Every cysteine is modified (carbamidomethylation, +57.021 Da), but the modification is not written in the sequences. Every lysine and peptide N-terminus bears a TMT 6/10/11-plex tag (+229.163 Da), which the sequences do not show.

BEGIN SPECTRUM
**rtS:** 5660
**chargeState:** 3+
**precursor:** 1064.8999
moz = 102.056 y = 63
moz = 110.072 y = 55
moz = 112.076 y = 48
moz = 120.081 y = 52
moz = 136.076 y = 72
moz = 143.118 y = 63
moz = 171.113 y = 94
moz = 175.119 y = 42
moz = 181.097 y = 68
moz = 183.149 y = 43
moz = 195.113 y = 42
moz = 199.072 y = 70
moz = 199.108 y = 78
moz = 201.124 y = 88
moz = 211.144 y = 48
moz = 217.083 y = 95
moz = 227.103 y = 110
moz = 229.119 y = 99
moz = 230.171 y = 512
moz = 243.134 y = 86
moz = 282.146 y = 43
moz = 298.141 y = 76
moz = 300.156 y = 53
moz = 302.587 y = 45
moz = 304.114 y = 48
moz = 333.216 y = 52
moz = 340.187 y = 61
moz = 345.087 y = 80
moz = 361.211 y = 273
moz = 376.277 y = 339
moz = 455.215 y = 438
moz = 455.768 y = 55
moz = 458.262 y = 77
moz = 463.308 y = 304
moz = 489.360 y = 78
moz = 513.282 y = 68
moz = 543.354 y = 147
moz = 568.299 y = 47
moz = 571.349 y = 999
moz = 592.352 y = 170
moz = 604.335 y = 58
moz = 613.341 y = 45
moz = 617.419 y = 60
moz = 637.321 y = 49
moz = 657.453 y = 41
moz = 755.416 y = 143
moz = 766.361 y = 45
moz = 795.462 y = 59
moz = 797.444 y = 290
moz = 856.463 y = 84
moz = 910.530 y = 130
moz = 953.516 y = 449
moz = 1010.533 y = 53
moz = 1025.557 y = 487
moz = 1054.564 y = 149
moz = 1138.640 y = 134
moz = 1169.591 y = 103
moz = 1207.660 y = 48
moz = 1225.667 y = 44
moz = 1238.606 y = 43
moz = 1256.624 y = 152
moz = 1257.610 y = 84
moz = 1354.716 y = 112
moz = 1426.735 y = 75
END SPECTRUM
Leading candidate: MPIPELDLSELEGLGLSDTPTYESK, confident
PTMs: only the fixed ones; Monoisotopic mass: 3191.6565 Da; Precursor mass error: +6.7 ppm; Intensity explained: 86%; Backbone bonds with an ion: 19 of 24; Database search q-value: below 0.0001; Protein match: Protein AF1q (Mllt11, P97783); Location: 17-41; Observed mass: 3191.678 Da
What each peak is: immonium E at 102.056, immonium Y at 136.076, internal GL-28 at 143.118, internal GL at 171.113, internal TP-18 at 181.097, internal PI-28 at 183.149, internal SE-18 at 199.072, internal TP at 199.108, internal LS at 201.124, internal PI at 211.144, internal SE at 217.083, internal PE at 227.103, internal LD at 229.119, intact tag at 230.171, internal EL at 243.134, internal LEG-18 at 282.146, internal LEG at 300.156, internal SDT at 304.114, a1 at 333.216, internal IPE at 340.187, b1 at 361.211, y1 at 376.277, internal PELD at 455.215, b2 at 458.262, y2 at 463.308, a3 at 543.354, internal PELDL at 568.299, b3 at 571.349, y3 at 592.352, y4 at 755.416, b5 at 797.444, y5 at 856.463, b6 at 910.530, y6 at 953.516, b7 at 1025.557, y7 at 1054.564, b8 at 1138.640, y8 at 1169.591, b9-18 at 1207.660, b9 at 1225.667, y9-18 at 1238.606, y9 at 1256.624, b10 at 1354.716, y11 at 1426.735

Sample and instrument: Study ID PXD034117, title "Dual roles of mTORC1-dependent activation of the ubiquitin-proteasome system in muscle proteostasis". Source species: Mus musculus. Conditions of this sample: material: skeletal muscle. Proteolytic enzyme: trypsin. What were the spectra measured on? Q Exactive HF.